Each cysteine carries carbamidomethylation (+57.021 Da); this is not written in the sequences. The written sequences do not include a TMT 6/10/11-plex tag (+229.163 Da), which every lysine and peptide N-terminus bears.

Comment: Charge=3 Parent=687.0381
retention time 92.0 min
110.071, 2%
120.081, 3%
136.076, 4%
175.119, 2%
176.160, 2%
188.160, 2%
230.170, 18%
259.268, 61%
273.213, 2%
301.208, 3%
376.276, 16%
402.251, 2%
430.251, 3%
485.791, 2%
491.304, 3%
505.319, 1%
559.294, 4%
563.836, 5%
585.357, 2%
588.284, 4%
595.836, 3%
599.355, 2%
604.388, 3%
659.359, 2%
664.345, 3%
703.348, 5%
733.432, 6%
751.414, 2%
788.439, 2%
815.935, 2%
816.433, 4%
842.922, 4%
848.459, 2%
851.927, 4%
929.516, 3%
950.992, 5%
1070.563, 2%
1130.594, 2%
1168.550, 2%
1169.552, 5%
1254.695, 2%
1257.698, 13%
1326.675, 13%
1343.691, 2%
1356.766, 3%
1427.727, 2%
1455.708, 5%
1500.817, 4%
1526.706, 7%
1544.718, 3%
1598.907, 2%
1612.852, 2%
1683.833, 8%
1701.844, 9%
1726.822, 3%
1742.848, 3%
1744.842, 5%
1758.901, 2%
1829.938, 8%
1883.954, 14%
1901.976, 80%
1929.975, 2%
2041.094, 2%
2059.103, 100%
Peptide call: AEESGIIFIDEIDK, carrying a sodium ion in place of a proton (+21.982 Da) at an undetermined site (strong)
Protein: ATP-dependent protease ATPase subunit ClpY (clpY, P39778); Residues: 270-283; Organism: Bacillus subtilis
Explained peaks: 2059.103 is precursor | 230.170 is cleaved tag | 376.276 is y1 | 1326.675 is b10 | 1683.833 is b13 | 733.432 is y4 | 703.348 is b5 | 816.433 is b6 | 1500.817 is y11 | 559.294 is b3 | 120.081 is immonium F | 430.251 is b2 | 491.304 is y2 | 604.388 is y3 | 1356.766 is y9 | 301.208 is b1 | 929.516 is b7 | 273.213 is a1 | 1758.901 is y13 | 788.439 is a6 | 1130.594 is y7

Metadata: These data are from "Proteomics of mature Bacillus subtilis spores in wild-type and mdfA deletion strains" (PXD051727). Source species: Bacillus subtilis PY79. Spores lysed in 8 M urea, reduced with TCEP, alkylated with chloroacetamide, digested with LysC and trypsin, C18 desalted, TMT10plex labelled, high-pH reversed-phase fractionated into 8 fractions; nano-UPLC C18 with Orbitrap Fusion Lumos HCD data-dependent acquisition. Recorded for this sample: strain: PY79; material: mature spores; extract: high pH reversed-phase peptide fraction; fraction: 2. The peptides result from digestion with trypsin.